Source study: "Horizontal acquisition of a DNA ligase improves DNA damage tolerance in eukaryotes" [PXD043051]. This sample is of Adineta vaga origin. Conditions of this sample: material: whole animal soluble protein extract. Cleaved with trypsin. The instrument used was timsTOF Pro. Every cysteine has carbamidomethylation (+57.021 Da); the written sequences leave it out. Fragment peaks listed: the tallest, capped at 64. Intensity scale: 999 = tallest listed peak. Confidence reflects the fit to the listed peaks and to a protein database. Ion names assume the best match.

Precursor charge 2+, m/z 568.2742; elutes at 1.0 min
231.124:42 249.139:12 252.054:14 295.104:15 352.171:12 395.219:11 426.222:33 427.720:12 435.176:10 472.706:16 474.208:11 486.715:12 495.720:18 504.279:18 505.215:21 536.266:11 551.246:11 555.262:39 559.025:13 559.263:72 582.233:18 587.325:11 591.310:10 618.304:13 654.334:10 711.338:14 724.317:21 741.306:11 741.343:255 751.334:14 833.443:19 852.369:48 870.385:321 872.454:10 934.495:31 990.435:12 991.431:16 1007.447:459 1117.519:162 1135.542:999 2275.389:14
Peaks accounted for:
426.222,y4
555.262,y5 +E
741.343,y6 +W
870.385,y7 +E
1007.447,y8 +H
352.171,y3-NH3
724.317,y6-NH3
852.369,y7-H2O
249.139,b2-NH3
472.706,b8-NH3^2
559.263,precursor-H2O^2
1135.542,precursor
582.233,internal-HEWE
Peptide call: KHEWEGHGR
Confidence in the match: high, 99%
Modifications: none | Calculated mass: 1134.5319 Da | Mass error: +1.7 ppm | Bond coverage: 5 of 8 | Order not fixed by the main ion series: G6-R9